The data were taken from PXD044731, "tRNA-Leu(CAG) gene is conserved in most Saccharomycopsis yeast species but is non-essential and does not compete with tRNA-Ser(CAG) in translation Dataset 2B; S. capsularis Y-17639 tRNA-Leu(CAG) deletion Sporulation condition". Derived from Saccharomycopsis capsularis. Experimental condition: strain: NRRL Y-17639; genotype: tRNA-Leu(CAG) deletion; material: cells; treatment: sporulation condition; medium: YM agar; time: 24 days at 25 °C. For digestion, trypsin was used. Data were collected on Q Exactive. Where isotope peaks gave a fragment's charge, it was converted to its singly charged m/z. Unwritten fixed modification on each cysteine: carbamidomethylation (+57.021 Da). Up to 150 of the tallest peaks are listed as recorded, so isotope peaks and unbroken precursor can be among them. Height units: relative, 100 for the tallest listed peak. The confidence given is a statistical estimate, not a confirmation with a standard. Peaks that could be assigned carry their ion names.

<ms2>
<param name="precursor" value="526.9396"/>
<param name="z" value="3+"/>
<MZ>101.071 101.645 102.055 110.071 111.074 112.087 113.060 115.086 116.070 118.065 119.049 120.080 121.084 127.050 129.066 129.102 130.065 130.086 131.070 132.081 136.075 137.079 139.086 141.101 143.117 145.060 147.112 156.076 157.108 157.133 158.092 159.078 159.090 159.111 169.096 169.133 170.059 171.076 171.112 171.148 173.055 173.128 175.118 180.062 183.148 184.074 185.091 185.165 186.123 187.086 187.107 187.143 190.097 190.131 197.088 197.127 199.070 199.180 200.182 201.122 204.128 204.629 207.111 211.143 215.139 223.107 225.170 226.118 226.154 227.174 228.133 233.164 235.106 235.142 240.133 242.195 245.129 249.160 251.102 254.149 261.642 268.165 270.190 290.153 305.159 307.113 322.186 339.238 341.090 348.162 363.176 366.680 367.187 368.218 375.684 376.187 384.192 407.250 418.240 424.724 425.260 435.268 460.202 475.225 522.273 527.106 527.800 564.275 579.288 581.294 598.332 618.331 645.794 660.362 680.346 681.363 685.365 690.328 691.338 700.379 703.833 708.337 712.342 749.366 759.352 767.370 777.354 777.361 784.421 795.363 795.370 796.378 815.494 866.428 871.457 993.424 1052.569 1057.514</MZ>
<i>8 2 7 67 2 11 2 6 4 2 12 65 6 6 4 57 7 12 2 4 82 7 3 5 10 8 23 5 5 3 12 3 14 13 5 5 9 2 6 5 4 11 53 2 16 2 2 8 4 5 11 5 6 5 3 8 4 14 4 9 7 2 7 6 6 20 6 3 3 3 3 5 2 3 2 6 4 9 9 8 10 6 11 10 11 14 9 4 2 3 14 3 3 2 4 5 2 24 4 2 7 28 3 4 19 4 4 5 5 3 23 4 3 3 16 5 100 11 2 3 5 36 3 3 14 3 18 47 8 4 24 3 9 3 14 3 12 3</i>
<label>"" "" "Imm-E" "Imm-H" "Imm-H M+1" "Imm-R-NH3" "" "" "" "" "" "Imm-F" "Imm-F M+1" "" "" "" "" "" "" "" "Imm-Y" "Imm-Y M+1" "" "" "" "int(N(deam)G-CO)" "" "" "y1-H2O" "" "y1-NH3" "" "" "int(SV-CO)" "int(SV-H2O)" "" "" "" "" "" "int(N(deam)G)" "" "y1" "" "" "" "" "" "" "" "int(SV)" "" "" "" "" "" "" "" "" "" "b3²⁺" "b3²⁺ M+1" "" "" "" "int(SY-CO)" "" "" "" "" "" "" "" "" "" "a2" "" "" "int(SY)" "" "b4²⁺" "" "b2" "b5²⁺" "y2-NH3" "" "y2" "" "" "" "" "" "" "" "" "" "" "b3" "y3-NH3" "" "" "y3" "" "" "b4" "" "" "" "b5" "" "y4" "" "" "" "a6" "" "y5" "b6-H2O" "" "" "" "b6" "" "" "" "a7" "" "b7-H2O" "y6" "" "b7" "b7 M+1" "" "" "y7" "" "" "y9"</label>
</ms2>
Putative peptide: RLHN(deam)GESVSYLFR, very strong
Mods: deamidation on N4; Elemental formula: C70H107N21O21; Theoretical neutral mass: 1577.7950 Da; Backbone bonds with an ion: 11 of 12; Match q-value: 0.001; Protein match: ribose-phosphate diphosphokinase (DASC09_036400, A0AAV5QP30); Position in protein: 304-316; Observed mass: 1577.797 Da